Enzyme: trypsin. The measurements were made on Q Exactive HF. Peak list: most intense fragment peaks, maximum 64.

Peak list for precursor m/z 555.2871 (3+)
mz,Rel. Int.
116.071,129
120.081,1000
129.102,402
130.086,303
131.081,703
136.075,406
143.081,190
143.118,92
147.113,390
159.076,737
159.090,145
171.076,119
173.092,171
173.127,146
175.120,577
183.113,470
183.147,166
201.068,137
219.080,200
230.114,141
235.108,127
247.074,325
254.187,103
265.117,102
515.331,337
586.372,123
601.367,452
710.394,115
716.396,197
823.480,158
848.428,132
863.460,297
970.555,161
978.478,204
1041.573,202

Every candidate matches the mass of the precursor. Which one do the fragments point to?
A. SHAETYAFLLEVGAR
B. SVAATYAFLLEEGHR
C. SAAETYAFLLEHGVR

Select C (SAAETYAFLLEHGVR). Matched b and y ion counts: 1 for A, 1 for B and 6 for C.

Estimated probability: 0.99
Matched peaks: 175.12 (y1); 710.39 (y6); 823.48 (y7); 970.56 (y8); 159.08 (b2); 230.11 (b3); 131.08 (a2); 143.08 (int. AA); 235.11 (int. YA); 265.12 (int. TY); 120.08 (imm F); 136.08 (imm Y)